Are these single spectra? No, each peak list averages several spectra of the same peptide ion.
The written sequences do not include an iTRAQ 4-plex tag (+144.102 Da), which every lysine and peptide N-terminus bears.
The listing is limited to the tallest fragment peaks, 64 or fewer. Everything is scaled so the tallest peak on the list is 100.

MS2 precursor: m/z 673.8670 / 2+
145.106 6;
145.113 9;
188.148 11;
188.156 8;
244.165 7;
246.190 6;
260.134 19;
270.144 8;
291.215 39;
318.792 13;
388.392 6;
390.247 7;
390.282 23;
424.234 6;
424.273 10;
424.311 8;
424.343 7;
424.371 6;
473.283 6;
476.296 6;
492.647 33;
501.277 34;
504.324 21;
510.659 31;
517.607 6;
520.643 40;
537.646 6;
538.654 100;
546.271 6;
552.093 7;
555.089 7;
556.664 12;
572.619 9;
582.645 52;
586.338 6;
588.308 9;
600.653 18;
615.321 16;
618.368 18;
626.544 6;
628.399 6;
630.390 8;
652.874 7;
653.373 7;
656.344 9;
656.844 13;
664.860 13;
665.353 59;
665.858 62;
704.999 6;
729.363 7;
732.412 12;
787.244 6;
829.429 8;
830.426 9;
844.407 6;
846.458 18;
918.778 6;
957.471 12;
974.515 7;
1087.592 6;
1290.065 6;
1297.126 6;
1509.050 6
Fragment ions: 291.215 [y1], 390.282 [y2], 504.324 [y3], 618.368 [y4], 732.412 [y5], 846.458 [y6], 974.515 [y7], 1087.592 [y8], 260.134 [b1], 501.277 [b3], 615.321 [b4], 729.363 [b5], 829.429 [y6-17], 473.283 [a3], 664.860 [p-18^2], 665.353 [p-17^2], 145.106 [tag ion], 665.858 [p-17^2+i]
Candidate: DIQNNNNVK - 99%
Chemical formula: C50[13C]6H95N17[15N]2O19; Calculated monoisotopic mass: 1345.7194 Da; Matched intensity: 39%; Cleavages seen: 8 of 8; Residues the ladder does not order: none

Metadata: The sample was taken from Plasmodium falciparum. Ion dissociation was performed by HCD.